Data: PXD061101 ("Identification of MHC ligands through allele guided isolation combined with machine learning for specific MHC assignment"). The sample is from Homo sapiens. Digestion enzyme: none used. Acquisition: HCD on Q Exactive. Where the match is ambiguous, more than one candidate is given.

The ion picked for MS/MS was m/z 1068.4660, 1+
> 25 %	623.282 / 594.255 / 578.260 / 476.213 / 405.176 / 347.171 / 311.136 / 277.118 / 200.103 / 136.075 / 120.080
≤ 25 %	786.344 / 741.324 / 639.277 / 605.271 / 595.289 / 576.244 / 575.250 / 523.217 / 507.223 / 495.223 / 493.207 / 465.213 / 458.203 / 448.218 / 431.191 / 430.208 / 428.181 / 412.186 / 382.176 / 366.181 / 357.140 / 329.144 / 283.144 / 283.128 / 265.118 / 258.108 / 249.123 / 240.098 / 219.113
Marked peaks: 283.13 y2, 277.12 b2, 405.18 b3, 476.21 b4, 623.28 b5, 786.34 b6, 265.12 y2-H2O, 428.18 y3-H2O, 575.25 y4-H2O, 458.20 b4-H2O, 605.27 b5-H2O, 249.12 a2, 448.22 a4, 595.29 a5, 200.10 internal QA, 219.11 internal AF, 240.10 internal EQ-H2O, 258.11 internal EQ, 283.14 internal FY-CO, 311.14 internal FY, 329.14 internal EQA, 347.17 internal QAF, 382.18 internal AFY, 412.19 internal FYT, 120.08 Imm-F, 136.08 Imm-Y
Candidates:
1) FEQAFYTY: 0.98
PTMs: none; Molecular formula: C53H65N9O15; Error: -1.2 ppm; Explained intensity: 78%; Bonds covered: 5 of 7; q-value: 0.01; Order not shown by the fragments: F1-E2, T7-Y8